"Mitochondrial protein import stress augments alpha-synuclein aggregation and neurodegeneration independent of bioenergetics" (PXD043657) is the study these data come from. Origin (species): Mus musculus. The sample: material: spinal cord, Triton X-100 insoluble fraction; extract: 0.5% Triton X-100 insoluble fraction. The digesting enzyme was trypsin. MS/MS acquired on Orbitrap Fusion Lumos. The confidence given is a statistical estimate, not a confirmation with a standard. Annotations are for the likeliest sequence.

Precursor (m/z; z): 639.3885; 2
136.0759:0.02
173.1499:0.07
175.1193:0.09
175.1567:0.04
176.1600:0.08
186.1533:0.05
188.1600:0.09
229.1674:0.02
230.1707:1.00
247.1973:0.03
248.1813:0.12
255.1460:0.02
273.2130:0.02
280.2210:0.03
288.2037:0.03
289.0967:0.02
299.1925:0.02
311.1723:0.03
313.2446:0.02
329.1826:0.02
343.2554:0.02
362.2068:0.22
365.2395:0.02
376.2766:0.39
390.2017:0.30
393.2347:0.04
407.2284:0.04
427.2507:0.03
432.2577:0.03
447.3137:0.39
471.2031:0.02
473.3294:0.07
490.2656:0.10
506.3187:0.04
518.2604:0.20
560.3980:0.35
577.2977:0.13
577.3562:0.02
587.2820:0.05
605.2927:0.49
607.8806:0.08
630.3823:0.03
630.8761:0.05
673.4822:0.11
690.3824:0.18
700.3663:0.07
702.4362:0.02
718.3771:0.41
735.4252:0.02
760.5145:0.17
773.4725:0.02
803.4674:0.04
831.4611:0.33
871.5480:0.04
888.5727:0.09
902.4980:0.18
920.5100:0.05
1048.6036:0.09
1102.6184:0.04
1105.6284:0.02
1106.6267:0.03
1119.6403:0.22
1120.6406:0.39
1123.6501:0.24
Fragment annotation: 230.1707 is whole tag, 311.1723 is int(QSI-H2O), 329.1826 is int(QSI), 362.2068 is a1, 376.2766 is y1, 390.2017 is b1, 447.3137 is y2, 490.2656 is a2, 518.2604 is b2, 560.3980 is y3, 577.2977 is a3, 587.2820 is b3-H2O, 605.2927 is b3, 630.3823 is precursor-H2O 2+, 630.8761 is precursor-NH3 2+, 673.4822 is y4, 690.3824 is a4, 700.3663 is b4-H2O, 718.3771 is b4, 760.5145 is y5, 803.4674 is a5, 831.4611 is b5, 871.5480 is y6-NH3, 888.5727 is y6, 902.4980 is b6
Interpretation: [+229.1629]-C[+57.0215]QSILAK[+229.1629]
Match confidence: 99%
PTMs: a TMT 6/10/11-plex tag on the N-terminus, carbamidomethylation on C1 and a TMT 6/10/11-plex tag on K7
Calculated monoisotopic mass: 1276.7579 Da
Matched intensity: 70%
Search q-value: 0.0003
Source protein: G-protein coupled receptor 37-like 1 (Gpr37l1, Q99JG2)
Position in protein: 245-251
Order not fixed by the main ion series: none